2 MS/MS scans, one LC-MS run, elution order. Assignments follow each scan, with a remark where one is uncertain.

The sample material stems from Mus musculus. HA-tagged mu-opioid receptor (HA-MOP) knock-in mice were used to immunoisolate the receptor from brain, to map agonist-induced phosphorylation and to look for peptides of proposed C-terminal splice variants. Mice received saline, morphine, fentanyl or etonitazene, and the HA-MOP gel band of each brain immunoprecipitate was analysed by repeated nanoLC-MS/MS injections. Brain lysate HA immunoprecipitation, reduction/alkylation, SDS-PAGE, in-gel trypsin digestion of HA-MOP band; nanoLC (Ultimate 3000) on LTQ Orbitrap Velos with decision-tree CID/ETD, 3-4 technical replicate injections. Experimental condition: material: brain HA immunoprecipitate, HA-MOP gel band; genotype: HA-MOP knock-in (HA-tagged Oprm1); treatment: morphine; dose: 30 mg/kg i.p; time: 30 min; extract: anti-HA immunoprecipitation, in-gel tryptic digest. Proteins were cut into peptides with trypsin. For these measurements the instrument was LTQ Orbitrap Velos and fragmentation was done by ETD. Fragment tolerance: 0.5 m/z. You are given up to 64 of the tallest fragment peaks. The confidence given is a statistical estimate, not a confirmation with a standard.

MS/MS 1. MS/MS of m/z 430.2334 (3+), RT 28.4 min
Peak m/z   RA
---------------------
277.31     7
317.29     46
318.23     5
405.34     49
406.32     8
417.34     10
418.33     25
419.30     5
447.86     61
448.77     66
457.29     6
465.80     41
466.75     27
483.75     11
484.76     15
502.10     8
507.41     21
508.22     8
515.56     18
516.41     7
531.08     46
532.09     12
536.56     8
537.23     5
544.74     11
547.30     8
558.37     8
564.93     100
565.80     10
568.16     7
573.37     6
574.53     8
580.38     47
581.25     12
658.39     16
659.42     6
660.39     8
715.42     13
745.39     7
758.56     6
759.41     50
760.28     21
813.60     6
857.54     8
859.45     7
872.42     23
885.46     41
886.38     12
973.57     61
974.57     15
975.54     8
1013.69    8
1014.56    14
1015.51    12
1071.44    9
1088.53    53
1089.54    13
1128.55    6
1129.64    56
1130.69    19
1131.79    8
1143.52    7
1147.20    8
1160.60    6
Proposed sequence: GSDKRPTLTDAK
Reliability: 0.99
Source protein: Diacylglycerol kinase beta (Dgkb, Q6NS52) | Protein positions: 688-699
What each peak is: 317.29 (z3); 418.33 (z4); 531.08 (z5); 885.46 (z8); 1013.69 (z9); 507.41 (z9^2+); 1128.55 (z10); 564.93 (z10^2+); 405.34 (c4); 658.39 (c6); 759.41 (c7); 872.42 (c8); 973.57 (c9); 1088.53 (c10); 544.74 (c10^2+); 580.38 (c11^2+)

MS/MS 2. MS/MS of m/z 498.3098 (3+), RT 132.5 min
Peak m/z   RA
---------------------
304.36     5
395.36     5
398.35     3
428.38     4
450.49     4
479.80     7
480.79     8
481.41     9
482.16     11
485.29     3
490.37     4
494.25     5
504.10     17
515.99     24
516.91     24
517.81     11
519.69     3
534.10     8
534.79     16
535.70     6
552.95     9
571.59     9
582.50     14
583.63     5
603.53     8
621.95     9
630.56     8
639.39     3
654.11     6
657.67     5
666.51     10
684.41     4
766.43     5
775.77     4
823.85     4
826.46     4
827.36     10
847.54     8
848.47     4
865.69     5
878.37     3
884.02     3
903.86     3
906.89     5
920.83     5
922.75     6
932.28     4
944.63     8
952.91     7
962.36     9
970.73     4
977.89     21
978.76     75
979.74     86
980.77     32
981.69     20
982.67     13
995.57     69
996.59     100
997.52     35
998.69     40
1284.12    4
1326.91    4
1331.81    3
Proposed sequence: no reliable match